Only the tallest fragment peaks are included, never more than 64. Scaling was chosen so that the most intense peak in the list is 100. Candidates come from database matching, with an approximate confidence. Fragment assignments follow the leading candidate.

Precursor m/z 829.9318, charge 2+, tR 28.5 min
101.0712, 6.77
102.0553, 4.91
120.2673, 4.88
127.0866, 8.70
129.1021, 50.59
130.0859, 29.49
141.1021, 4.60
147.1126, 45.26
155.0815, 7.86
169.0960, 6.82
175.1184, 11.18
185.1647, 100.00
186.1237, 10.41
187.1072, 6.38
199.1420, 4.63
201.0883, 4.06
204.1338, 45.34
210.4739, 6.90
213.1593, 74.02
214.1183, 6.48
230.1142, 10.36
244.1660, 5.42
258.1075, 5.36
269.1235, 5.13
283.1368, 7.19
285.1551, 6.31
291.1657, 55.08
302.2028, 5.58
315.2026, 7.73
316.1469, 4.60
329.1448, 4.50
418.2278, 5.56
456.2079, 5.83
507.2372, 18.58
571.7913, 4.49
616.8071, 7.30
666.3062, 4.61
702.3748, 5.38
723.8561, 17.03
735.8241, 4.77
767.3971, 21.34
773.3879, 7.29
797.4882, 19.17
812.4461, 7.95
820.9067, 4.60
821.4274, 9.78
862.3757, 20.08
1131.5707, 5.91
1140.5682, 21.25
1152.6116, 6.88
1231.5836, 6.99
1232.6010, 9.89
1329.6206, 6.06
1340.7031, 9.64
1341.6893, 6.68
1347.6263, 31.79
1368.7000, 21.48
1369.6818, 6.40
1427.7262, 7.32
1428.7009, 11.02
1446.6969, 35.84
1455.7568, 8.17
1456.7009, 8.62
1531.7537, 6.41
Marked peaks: 147.1126 = y1, 204.1338 = y2, 291.1657 = y3, 507.2372 = y5, 862.3757 = y8, 1131.5707 = y10, 1232.6010 = y11, 616.8071 = y11++, 1347.6263 = y12, 1446.6969 = y13, 723.8561 = y13++, 773.3879 = y14++, 213.1593 = b2, 797.4882 = b7, 1152.6116 = b10, 1368.7000 = b12, 129.1021 = y1-H2O, 130.0859 = y1-NH3, 186.1237 = y2-H2O, 187.1072 = y2-NH3, 1329.6206 = y12-H2O, 1428.7009 = y13-H2O, 185.1647 = a2, 1340.7031 = a12, 821.4274 = parent-NH3++, 199.1420 = internal VV, 316.1469 = internal VDT, 102.0553 = Imm-E
Peptide call: IVVDTLRPEESESGK
Confidence: 99%
Alternative assignments: none found
Monoisotopic mass: 1657.8523 Da
Backbone bonds with an ion: 10 of 14
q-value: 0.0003
From protein: Uncharacterized protein (PHATRDRAFT_28694, B7G365)
Organism: Phaeodactylum tricornutum
Residues the ladder does not order: L6-R7, P8-E10, S11-E12

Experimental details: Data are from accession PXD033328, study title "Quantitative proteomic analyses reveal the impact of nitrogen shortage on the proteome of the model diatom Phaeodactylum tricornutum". The sample was obtained from Phaeodactylum tricornutum. Experimental condition: strain: Pt1 CCMP2561; material: cells; time: 7 days. Protein cleavage by trypsin. Acquisition details: instrument Q Exactive HF, fragmentation HCD.